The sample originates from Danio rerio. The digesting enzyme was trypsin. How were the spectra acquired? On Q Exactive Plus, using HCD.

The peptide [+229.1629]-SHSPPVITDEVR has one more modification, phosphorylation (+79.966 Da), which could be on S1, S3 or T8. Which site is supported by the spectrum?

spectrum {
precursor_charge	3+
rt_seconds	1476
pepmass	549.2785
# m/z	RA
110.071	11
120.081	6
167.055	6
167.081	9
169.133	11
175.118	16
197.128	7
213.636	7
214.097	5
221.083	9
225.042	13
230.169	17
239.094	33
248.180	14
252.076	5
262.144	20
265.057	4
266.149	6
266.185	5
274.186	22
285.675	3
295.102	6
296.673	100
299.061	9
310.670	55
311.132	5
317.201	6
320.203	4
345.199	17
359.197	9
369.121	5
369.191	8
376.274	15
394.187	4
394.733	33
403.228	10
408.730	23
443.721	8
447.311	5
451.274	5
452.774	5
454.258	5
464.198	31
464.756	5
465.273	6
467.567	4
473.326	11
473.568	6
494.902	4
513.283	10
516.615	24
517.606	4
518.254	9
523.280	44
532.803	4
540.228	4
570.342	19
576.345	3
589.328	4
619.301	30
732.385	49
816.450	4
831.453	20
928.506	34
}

The answer is S3, corresponding to [+229.1629]-SHS[+79.9663]PPVITDEVR. S3, not S1, is consistent with b1 at 317.201 and b2 at 454.258. Judged by y5 at 619.301, y6 at 732.385 and y8 at 928.506, the fit is to S3 and not to T8.

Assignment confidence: 99%
Fragment ions:
- 110.07: imm H
- 169.13: internal PV-28
- 175.12: y1
- 197.13: internal PV
- 230.17: whole tag
- 262.14: b3-98^2+
- 265.06: internal S[+79.9663]P
- 274.19: y2
- 310.67: b4-98^2+
- 311.13: b3^2+
- 317.20: b1
- 359.20: b5-98^2+
- 403.23: y3
- 408.73: b6-98^2+
- 454.26: b2
- 464.76: y8^2+
- 465.27: b7-98^2+
- 513.28: y9^2+
- 516.62: precursor-98^3+
- 518.25: y4
- 523.28: b3-98
- 619.30: y5
- 732.39: y6
- 816.45: b6-98
- 831.45: y7
- 928.51: y8